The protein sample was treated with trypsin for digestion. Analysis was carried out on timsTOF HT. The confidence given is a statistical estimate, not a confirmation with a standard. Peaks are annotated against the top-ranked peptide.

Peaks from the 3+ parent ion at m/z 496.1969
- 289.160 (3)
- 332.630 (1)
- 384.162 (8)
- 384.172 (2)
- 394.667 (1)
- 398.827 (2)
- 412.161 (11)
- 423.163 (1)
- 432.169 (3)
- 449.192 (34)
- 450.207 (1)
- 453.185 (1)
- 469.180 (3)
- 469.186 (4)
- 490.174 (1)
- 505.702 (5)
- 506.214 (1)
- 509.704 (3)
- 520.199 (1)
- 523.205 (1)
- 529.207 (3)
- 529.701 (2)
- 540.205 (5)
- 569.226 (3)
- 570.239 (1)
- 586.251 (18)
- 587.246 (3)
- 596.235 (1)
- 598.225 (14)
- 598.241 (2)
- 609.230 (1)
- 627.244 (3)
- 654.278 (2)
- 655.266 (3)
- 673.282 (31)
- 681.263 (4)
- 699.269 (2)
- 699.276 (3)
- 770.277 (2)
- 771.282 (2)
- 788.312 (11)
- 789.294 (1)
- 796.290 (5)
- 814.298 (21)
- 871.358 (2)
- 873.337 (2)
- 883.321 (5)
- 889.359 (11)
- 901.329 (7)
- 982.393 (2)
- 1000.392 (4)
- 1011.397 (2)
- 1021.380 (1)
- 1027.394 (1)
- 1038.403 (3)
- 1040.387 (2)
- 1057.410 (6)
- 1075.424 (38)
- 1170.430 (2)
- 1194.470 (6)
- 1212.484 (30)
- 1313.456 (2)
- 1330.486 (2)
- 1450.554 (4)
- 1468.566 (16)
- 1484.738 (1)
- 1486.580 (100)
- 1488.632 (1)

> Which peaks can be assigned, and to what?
{"289.160": "y(2)", "384.162": "a(3)", "412.161": "b(3)", "432.169": "y(3)-NH3", "449.192": "y(3)", "469.180": "b(4)", "509.704": "y(8) 2+", "529.207": "y(9)-H2O 2+", "529.701": "y(9)-NH3 2+", "569.226": "y(4)-NH3", "586.251": "y(4)", "598.225": "b(5)", "655.266": "y(5)-H2O", "673.282": "y(5)", "681.263": "b(6)-H2O", "699.276": "b(6)", "771.282": "y(6)-NH3", "788.312": "y(6)", "796.290": "b(7)-H2O", "814.298": "b(7)", "871.358": "y(7)-H2O", "873.337": "a(8)", "883.321": "b(8)-H2O", "889.359": "y(7)", "901.329": "b(8)", "1000.392": "y(8)-H2O", "1038.403": "b(9)", "1057.410": "y(9)-H2O", "1075.424": "y(9)", "1194.470": "y(10)-H2O", "1212.484": "y(10)", "1486.580": "parent"}

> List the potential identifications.
(-17.03)-QYHGETDSHC(+57.02)NR, very high

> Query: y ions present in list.
y2, y3, y4, y5, y6, y7, y8, y9 and y10.

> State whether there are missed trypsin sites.
Zero missed sites.

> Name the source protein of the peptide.
Triosephosphate isomerase (tpiA, A0A3M7L7U7), residues 101 to 112.

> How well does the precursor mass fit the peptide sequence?
Taking 496.1970 as the calculated m/z, the error equals -0.2 ppm.